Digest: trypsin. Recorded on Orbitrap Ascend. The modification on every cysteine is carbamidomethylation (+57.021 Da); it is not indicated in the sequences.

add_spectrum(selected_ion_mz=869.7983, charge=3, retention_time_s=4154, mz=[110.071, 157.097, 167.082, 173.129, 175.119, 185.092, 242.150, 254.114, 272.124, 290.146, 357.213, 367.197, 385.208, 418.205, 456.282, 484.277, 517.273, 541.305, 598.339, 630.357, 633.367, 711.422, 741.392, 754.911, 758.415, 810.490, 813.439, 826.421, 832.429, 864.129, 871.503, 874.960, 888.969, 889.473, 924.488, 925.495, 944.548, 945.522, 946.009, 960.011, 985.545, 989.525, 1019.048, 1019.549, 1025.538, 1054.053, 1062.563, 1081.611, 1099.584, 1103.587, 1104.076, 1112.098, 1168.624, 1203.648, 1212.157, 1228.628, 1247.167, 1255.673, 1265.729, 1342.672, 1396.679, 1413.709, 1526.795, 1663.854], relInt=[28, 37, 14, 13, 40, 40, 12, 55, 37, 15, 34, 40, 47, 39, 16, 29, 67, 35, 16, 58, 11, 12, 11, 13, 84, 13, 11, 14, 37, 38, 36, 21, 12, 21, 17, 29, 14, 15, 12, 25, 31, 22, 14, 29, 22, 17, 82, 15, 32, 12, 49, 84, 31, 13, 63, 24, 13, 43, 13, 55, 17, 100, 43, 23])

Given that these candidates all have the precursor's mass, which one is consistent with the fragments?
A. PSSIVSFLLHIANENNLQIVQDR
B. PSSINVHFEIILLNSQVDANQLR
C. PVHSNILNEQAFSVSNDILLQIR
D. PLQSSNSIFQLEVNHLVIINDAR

Option: A; peptide: PSSIVSFLLHIANENNLQIVQDR. The counts of b and y ions that match are 34 for A, 8 for B, 2 for C and 2 for D.

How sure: firm, 99%
Assigned peaks:
imm(H) 110.071
a2 157.097
b2-H2O 167.082
y1 175.119
b2 185.092
int(LQ) 242.150
b3-H2O 254.114
b3 272.124
y2 290.146
a4 357.213
b4-H2O 367.197
b4 385.208
y3 418.205
a5 456.282
b5 484.277
y4 517.273
b10^2 541.305
y5 630.357
b12^2 633.367
y6-NH3 741.392
b14^2 754.911
y6 758.415
y14^2 832.429
p-NH3^3 864.129
y7 871.503
y15^2 888.969
y15^2 isotope 889.473
b17^2 925.495
b9 944.548
y16^2 945.522
y8 985.545
b18^2 989.525
y17^2 1019.048
y17^2 isotope 1019.549
y18-NH3^2 1054.053
y18^2 1062.563
b10 1081.611
y9 1099.584
y19-NH3^2 1103.587
y19^2 1112.098
y21-NH3^2 1203.648
y21^2 1212.157
y10 1228.628
y22-NH3^2 1247.167
y22^2 1255.673
b12 1265.729
y11 1342.672
y12-NH3 1396.679
y12 1413.709
y13 1526.795
y14 1663.854